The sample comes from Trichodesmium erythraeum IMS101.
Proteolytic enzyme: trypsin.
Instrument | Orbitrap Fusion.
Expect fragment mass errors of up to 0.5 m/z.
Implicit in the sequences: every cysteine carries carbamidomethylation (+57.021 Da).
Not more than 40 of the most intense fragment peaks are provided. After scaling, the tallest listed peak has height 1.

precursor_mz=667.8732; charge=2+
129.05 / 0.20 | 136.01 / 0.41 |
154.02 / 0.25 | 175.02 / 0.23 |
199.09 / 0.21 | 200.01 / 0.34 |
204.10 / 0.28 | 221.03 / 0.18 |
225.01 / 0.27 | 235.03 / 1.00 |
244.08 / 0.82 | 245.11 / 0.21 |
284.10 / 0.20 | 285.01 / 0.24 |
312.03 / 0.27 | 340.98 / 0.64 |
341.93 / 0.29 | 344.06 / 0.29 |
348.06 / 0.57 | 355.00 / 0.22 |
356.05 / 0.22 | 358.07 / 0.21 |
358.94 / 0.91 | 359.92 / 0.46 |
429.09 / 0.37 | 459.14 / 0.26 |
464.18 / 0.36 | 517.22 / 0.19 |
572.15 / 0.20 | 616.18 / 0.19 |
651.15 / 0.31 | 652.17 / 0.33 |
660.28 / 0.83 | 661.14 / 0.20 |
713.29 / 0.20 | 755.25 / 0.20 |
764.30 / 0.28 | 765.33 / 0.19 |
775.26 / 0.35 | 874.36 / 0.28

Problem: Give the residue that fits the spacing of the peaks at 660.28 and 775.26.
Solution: A difference of 114.98 is observed; it matches aspartate (D), residue mass 115.03.

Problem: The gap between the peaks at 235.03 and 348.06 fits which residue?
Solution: The spacing comes out at 113.03. That corresponds to leucine or isoleucine (L/I), residue mass 113.08.

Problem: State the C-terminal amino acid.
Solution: Lysine (K).

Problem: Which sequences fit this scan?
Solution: SM(ox)ILVDPVFIGK
Confidence: 99%

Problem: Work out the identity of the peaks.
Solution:
y1-H2O: 129.05
y2: 204.10
b2: 235.03
b3: 348.06
y4: 464.18
y6: 660.28
y6 13C: 661.14
y7: 775.26
y8: 874.36

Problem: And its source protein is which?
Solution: Alpha/beta hydrolase fold (Tery_3526, Q10YQ9), residues 122 to 133.

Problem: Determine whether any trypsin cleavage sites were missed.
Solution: The peptide contains none.

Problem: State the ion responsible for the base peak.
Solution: Ion b2 is the peak at m/z 235.03: the first 2 residues (SM), charge 1+.

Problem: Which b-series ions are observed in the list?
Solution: b2 and b3.